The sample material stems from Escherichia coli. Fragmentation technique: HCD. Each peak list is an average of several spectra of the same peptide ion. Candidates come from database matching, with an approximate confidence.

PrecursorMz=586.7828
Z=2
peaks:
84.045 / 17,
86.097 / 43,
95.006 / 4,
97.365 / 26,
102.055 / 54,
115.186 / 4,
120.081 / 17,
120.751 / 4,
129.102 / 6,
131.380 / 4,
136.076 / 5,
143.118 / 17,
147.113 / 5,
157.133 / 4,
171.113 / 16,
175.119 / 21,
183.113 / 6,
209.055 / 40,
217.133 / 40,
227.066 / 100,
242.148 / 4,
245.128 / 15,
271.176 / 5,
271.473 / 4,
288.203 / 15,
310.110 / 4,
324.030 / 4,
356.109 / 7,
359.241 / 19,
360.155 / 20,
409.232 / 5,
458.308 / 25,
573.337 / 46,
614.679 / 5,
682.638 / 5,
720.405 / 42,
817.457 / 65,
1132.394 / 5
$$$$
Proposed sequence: E(pyro)N(deam)EPFDVALR
Match confidence: 0.99
Modified residues: cyclisation to pyroglutamate on E1 and deamidation on N2
Monoisotopic mass: 1171.5510 Da
Bond coverage: 8 of 9
From protein: Small ribosomal subunit protein bS21 (rpsU, P68679)
Species: Escherichia coli
Order taken from the database: E1-N2
Peak identities:
84.05,a1
86.10,L/I immonium
102.06,E immonium
120.08,F immonium
143.12,internal VA-CO
171.11,internal VA
175.12,y1
209.06,b2-H2O
217.13,internal PF-CO
227.07,b2
245.13,internal PF
271.18,y2-NH3
288.20,y2
356.11,b3
359.24,y3
360.16,internal PFD
409.23,y7(2+)
458.31,y4
573.34,y5
720.41,y6
817.46,y7